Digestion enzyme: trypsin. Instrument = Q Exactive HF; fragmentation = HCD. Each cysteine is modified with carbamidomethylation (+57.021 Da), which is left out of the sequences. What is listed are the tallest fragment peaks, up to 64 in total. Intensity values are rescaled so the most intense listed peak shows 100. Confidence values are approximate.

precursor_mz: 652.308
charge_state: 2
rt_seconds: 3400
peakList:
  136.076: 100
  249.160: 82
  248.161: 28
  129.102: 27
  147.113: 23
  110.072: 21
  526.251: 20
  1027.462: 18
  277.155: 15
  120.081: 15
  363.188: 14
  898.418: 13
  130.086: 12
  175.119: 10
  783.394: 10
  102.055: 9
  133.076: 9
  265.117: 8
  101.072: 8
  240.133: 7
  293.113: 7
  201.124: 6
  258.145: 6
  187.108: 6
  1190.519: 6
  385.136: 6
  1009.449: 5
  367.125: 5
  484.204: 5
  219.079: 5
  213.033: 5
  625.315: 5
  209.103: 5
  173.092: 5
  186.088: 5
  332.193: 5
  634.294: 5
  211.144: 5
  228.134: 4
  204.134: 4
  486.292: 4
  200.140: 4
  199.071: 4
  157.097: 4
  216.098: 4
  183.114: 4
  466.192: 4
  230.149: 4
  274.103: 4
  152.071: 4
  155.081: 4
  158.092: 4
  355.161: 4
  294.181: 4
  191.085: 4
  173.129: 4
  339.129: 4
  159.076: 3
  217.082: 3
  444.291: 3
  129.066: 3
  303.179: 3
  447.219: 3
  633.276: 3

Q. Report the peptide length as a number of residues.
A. The peptide is 11 residues long.

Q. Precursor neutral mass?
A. It is 1302.601 Da, since (m/z − 1.00728) × 2 gives that value.

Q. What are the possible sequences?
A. LYEDGTVYDTK [99%]

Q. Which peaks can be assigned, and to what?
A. Y immonium at 136.076; a2 at 249.160; y2 at 248.161; y1-H2O at 129.102; y1 at 147.113; y4 at 526.251; y9 at 1027.462; b2 at 277.155; y3 at 363.188; y8 at 898.418; y1-NH3 at 130.086; y7 at 783.394; E immonium at 102.055; int(YE-CO) at 265.117; int(GTV-H2O) at 240.133; int(YE) at 293.113; int(TV) at 201.124; int(GTV) at 258.145; y10 at 1190.519; y9-H2O at 1009.449; y5 at 625.315; int(DT-H2O) at 199.071; int(TV-H2O) at 183.114; y2-H2O at 230.149; int(DGT) at 274.103; int(TV-CO) at 173.129; int(GT) at 159.076; int(DT) at 217.082

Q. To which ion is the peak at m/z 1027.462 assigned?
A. The signal at m/z 1027.462 is annotated y9: the last 9 residues (EDGTVYDTK), charge 1+.

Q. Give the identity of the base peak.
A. That peak, m/z 136.076, is Y immonium: the immonium ion of tyrosine.

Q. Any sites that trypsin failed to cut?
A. The peptide contains none.